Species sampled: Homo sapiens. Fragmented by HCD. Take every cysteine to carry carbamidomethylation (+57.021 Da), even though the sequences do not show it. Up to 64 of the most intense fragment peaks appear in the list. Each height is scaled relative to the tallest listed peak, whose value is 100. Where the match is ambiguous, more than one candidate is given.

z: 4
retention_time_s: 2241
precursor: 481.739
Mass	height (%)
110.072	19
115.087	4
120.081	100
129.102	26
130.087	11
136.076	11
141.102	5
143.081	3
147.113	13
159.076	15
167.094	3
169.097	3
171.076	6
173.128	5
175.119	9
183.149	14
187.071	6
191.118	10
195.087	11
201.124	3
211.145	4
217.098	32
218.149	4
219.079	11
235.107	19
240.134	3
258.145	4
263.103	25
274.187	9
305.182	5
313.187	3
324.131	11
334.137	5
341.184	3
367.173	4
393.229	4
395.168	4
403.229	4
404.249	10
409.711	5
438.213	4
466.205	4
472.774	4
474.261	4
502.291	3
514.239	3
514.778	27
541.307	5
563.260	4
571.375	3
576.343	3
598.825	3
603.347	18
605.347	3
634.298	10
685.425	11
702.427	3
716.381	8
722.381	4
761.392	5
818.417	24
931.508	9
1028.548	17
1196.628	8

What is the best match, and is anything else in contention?
FDAAEGHPAPLGGYHVSAK
Estimated probability: 99%

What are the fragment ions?
  147.113 y1
  218.149 y2
  305.182 y3
  404.249 y4
  541.307 y5
  761.392 y7
  818.417 y8
  409.711 y8 2+
  931.508 y9
  1028.548 y10
  514.778 y10 2+
  1196.628 y12
  598.825 y12 2+
  263.103 b2
  334.137 b3
  129.102 y1-H2O
  130.087 y1-NH3
  201.124 y2-NH3
  235.107 a2
  115.087 int AA-CO
  141.102 int PA-CO
  143.081 int AA
  159.076 int SA
  167.094 int GH-CO
  169.097 int PA
  183.149 int PL-CO
  187.071 int DA
  195.087 int GH
  211.145 int PL
  240.134 int VSA-H2O
  258.145 int VSA
  324.131 int EGH
  395.168 int AEGH
  110.072 H immonium
  120.081 F immonium
  136.076 Y immonium

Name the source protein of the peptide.
Histone deacetylase 7 (HDAC7, Q8WUI4), residues 800 to 818.

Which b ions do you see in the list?
b2 and b3.

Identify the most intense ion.
The signal at m/z 120.081 is annotated F immonium: the immonium ion of phenylalanine.

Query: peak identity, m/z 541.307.
m/z: 541.307 | Ion: y5 | Description: the last 5 residues (HVSAK), charge 1+